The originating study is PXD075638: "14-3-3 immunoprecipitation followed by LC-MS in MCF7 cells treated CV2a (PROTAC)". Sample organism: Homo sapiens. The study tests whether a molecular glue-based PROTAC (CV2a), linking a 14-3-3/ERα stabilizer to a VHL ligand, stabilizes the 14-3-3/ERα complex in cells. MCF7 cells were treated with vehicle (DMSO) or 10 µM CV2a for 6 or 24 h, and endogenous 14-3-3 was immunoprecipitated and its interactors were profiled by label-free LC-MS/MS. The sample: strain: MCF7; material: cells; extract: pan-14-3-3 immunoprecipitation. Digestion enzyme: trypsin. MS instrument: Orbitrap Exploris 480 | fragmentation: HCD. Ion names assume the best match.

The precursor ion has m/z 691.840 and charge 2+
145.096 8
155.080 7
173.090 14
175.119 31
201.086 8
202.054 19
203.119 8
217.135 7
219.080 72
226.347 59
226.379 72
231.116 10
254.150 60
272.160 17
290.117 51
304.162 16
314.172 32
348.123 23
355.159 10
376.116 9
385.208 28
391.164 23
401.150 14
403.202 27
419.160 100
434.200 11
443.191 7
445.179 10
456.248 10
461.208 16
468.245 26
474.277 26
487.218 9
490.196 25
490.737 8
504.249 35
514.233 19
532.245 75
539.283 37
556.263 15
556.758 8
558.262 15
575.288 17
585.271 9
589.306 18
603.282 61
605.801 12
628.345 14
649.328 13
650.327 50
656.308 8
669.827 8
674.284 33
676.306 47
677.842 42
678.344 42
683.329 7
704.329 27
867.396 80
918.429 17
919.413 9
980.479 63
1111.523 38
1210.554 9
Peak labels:
| m/z | ion |
|---|---|
| 145.096 | a2 |
| 155.080 | b2-H2O |
| 173.090 | b2 |
| 175.119 | y1 |
| 254.150 | b3-H2O |
| 272.160 | b3 |
| 403.202 | b4 |
| 434.200 | y7^2 |
| 474.277 | y4 |
| 490.737 | y8^2 |
| 556.263 | y9^2 |
| 589.306 | y5 |
| 605.801 | y10^2 |
| 683.329 | prec-NH3^2 |
| 704.329 | y6 |
| 867.396 | y7 |
| 980.479 | y8 |
| 1111.523 | y9 |
Candidate: ATVMLYDDGNKR, 0.99
Modifications: none
Molecular formula: C58H95N17O20S
Explained intensity: 28%
Cleavages seen: 8 of 11
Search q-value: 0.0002
Taxon: Homo sapiens
Observed mass: 1381.665 Da